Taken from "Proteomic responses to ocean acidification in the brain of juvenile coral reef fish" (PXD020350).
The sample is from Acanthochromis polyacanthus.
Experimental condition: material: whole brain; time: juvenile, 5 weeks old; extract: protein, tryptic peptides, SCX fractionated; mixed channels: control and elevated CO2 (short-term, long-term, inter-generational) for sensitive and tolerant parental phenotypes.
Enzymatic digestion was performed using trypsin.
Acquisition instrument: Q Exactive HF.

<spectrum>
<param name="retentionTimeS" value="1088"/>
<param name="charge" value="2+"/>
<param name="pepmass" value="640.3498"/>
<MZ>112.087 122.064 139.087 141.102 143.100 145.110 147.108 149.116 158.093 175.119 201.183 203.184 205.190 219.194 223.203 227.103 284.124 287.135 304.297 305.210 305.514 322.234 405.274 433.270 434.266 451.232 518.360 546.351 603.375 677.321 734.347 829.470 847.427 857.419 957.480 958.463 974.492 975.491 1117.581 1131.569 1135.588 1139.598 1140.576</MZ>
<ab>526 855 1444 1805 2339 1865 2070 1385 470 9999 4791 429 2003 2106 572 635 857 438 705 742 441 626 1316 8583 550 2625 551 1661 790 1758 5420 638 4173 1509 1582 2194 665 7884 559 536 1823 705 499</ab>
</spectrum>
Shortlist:
1. [iTRAQ8plex]-QIGPEFER 0.98
Chemical formula: C50[13C]7H90N15[15N]O17
Calculated mass: 1278.6875 Da
Mass error: -1.9 ppm
Bond coverage: 5 of 7
Protein match: Thioredoxin (A0A3Q1GDG8)
Position in protein: 37-44
Organism: Acanthochromis polyacanthus
Measured neutral mass: 1278.685 Da
Stretches of unproven order: P4-E5, F6-E7
Ion assignments:
- 112.087: imm(R-17)
- 158.093: y1-17
- 175.119: y1
- 227.103: int(PE)
- 284.124: int(GPE)
- 287.135: y2-17
- 305.210: cleaved tag
- 405.274: a1
- 433.270: b1
- 451.232: y3
- 518.360: a2
- 546.351: b2
- 603.375: b3
- 677.321: y5
- 734.347: y6
- 829.470: b5
- 847.427: y7